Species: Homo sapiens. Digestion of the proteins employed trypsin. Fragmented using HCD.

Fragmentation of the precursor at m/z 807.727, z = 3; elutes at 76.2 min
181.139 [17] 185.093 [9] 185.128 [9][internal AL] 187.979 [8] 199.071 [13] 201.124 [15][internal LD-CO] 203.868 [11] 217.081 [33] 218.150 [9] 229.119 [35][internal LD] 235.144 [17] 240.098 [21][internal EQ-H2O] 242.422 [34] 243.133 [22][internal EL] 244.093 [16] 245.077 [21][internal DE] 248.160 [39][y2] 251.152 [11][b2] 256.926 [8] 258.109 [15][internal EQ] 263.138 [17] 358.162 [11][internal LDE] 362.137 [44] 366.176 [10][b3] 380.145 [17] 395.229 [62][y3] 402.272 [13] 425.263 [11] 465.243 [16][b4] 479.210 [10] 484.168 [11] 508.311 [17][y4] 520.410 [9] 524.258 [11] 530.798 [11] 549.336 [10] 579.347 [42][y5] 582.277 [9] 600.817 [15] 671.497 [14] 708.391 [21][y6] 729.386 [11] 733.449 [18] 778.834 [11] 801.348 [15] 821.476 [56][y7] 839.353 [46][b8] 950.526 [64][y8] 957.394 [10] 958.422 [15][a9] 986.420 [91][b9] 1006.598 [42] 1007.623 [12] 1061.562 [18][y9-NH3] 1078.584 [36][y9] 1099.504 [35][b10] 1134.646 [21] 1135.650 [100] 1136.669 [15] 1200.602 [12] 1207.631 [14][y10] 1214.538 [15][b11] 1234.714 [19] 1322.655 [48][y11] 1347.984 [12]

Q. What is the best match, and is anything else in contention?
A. LHDVN(+0.98)SDGFLDEQELEALFTK
Assignment confidence: 90%
Lower-ranked matches: n/a
Probable co-eluting peptide: ESYVETELIFALAK (2+), giving 217.081 = b2 | 218.150 = y2 | 380.145 = b3 | 402.272 = y4 | 479.210 = b4 | 549.336 = y5 | 1134.646 = y10